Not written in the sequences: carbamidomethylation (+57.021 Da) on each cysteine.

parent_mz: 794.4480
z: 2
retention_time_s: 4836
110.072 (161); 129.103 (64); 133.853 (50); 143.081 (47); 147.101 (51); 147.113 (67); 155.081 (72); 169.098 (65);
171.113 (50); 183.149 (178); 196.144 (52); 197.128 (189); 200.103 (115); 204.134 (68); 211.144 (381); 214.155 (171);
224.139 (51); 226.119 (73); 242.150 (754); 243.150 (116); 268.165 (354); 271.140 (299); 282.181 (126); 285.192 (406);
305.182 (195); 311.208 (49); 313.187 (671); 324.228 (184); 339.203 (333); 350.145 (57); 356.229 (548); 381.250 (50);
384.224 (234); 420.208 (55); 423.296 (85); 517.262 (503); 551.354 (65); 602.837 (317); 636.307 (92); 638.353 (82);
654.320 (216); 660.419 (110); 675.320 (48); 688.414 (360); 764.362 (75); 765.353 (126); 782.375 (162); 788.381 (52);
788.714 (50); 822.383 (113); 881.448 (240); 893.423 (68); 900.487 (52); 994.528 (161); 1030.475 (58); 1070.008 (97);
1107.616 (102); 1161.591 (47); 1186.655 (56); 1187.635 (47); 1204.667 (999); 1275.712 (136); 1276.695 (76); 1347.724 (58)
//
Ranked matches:
#1 AGLAAPLLVQHPDTGK, 0.99
Molecular formula: C71H118N20O21; Bond coverage: 13 of 15; Source protein: Dynein gamma chain, flagellar outer arm (ODA2, Q39575); Protein positions: 640-655; Taxon: Chlamydomonas reinhardtii; Residues whose order the peaks leave open: A1-L3
Labelled peaks: immonium H = 110.072 | y1-H2O = 129.103 | AA internal = 143.081 | y1 = 147.113 | AP internal = 169.098 | GL internal = 171.113 | PL-CO internal = 183.149 | y2 = 204.134 | PL internal = 211.144 | a3 = 214.155 | b3-H2O = 224.139 | b3 = 242.150 | APL internal = 282.181 | a4 = 285.192 | y3 = 305.182 | b4 = 313.187 | PLL internal = 324.228 | HPD internal = 350.145 | a5 = 356.229 | b5 = 384.224 | y4 = 420.208 | PLLV internal = 423.296 | y5 = 517.262 | PLLVQ internal = 551.354 | y11^2 = 602.837 | y6-H2O = 636.307 | y12^2 = 638.353 | y6 = 654.320 | PLLVQH internal = 688.414 | y7-H2O = 764.362 | y7-NH3 = 765.353 | y7 = 782.375 | y8 = 881.448 | y9 = 994.528 | y10 = 1107.616 | y11-H2O = 1186.655 | y11-NH3 = 1187.635 | y11 = 1204.667 | y12 = 1275.712

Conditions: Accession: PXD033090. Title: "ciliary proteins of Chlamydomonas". The sample under study is from Chlamydomonas reinhardtii. Digestion: trypsin. Instrument used: Q Exactive HF. Fragmentation used: HCD.